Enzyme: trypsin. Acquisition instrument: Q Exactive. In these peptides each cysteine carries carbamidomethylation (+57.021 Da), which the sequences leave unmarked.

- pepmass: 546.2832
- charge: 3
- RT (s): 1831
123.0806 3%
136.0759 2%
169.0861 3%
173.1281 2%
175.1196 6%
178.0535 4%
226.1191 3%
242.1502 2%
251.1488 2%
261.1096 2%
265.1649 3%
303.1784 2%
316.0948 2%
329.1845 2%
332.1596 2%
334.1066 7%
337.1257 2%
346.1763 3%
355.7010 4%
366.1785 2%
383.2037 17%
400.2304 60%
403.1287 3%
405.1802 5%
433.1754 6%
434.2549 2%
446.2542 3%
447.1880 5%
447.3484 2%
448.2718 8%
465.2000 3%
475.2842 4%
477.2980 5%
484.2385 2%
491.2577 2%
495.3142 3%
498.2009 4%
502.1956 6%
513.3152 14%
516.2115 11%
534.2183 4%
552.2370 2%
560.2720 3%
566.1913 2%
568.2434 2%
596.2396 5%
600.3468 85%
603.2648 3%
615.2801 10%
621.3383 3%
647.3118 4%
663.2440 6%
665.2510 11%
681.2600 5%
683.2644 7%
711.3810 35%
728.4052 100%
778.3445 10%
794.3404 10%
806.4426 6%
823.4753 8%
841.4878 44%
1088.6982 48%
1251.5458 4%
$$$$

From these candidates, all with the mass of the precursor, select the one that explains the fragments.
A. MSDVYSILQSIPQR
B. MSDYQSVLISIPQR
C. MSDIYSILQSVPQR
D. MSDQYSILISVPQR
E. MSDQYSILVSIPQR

Candidate A. Count the b and y ions that match: 11 for A, 6 for B, 5 for C, 4 for D and 6 for E.

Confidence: very strong
Peaks accounted for:
- 136.0759: Imm-Y
- 175.1196: y(1)
- 226.1191: internal-PQ
- 242.1502: internal-LQ
- 303.1784: y(2)
- 316.0948: b(3)-18
- 329.1845: internal-LQS
- 334.1066: b(3)
- 355.7010: y(6)-18^2
- 383.2037: y(3)-17
- 400.2304: y(3)
- 405.1802: a(4)
- 433.1754: b(4)
- 465.2000: internal-SDVY
- 513.3152: y(4)
- 568.2434: a(5)
- 596.2396: b(5)
- 600.3468: y(5)
- 683.2644: b(6)
- 711.3810: y(6)-17
- 728.4052: y(6)
- 778.3445: b(7)-18
- 823.4753: y(7)-18
- 841.4878: y(7)